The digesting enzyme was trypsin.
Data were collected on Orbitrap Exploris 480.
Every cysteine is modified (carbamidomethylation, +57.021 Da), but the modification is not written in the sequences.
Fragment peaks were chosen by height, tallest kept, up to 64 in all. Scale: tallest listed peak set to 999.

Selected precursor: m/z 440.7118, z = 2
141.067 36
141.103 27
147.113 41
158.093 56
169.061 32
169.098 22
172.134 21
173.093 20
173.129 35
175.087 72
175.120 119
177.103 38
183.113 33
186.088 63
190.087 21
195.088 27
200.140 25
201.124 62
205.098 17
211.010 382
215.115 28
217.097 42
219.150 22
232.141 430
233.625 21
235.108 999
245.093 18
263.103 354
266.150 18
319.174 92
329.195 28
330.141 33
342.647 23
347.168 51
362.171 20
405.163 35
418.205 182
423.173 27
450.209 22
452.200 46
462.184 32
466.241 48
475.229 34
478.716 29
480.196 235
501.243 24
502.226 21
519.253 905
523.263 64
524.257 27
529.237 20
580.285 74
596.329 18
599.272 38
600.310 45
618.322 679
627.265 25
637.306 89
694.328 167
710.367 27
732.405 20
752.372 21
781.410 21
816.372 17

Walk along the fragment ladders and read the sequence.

With a charge of 2+, the precursor at m/z 440.7118 amounts to 879.409 Da as a neutral molecule.

y series | from C-terminus | start H2O + H+ (19.018):
y1 175.120: +156.102 = R
y2 232.141: +57.021 = G
y3 347.168: +115.027 = D
y4 418.205: +71.037 = A
y5 519.253: +101.048 = T
y6 618.322: +99.069 = V
Intact peptide (MH+) less the final y ion: 262.09 = a gap that could be D + F, or M + M

Start at 1.007 (a proton) and follow the b series from the N-terminus:
b2 263.103: +262.096 = a gap that could be D + F, or M + M
b3 362.171: +99.068 = V

Sequence with mass gaps: [262.096 Da]VTADGR.

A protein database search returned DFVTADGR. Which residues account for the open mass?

DF weighs 262.095, for the gap of 262.096.
The whole peptide comes to 879.409 Da, against 879.409 measured.

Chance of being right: 99%
Annotated peaks: 235.108 = a2, 519.253 = y5, 618.322 = y6, 232.141 = y2, 263.103 = b2, 418.205 = y4, 175.120 = y1, 201.124 = internal VT, 158.093 = y1-NH3, 347.168 = y3, 600.310 = y6-H2O, 173.129 = internal VT-CO, 183.113 = internal VT-H2O, 330.141 = y3-NH3, 215.115 = y2-NH3, 501.243 = y5-H2O, 502.226 = y5-NH3, 173.093 = internal TA, 362.171 = b3, 245.093 = b2-H2O
Likely co-fragmented peptide: HGGGGGGFGGGGFGSR, charge 3, m/z 440.87; its peaks: 195.088 = b2, 319.174 = y3, 423.173 = b6, 466.241 = y4, 480.196 = b7, 523.263 = y5, 580.285 = y6, 627.265 = b8, 637.306 = y7, 694.328 = y8